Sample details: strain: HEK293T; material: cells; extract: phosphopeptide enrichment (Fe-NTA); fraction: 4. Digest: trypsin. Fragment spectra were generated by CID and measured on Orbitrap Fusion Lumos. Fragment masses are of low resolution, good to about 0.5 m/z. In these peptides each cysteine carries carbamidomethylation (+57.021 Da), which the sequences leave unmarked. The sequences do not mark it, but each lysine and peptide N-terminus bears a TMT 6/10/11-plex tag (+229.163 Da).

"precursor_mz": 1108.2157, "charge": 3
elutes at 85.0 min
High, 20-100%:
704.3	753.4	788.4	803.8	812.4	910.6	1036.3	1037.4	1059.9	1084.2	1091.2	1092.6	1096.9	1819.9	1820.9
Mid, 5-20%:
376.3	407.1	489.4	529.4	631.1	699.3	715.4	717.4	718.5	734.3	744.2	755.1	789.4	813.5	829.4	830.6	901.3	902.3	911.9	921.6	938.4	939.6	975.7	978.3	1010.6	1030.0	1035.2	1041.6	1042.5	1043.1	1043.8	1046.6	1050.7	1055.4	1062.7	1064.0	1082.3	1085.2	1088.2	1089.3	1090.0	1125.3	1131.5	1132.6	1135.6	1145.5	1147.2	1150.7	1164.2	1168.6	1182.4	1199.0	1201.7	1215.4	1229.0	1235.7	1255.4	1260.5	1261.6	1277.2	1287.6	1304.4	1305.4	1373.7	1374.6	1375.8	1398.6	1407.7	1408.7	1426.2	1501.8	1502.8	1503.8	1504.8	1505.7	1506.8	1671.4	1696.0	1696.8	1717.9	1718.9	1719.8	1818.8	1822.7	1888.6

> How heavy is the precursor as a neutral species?
By the relation M = (m/z − 1.00728) × 3, M is 3321.625 Da.

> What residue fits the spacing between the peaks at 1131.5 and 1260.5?
Here the gap is 129.0, a match for glutamate (E) with its residue mass of 129.0.

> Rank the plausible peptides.
SVISTPSTEEIQSETPGDAQGS[Phospho]PPELK
Conf.: 99%
Other possibilities: none close

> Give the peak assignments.
376.3  y1
489.4  y2
715.4  y4
812.4  y5
1036.3  y7
1235.7  y9
1407.7  y11
1504.8  y12
753.4  y12(2+)
803.8  y13(2+)
911.9  y15(2+)
975.7  y16(2+)
1096.9  y18(2+)
529.4  b3
717.4  b5
1131.5  b9
1260.5  b10
1373.7  b11
1501.8  b12
1717.9  b14
1818.8  b15
938.4  y7-98
699.3  b5-18
704.3  y11(2+) or y12-98(2+)
1304.4  b24-98(2+) or b23(2+)
718.5  b5 iso1

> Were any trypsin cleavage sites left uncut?
Zero.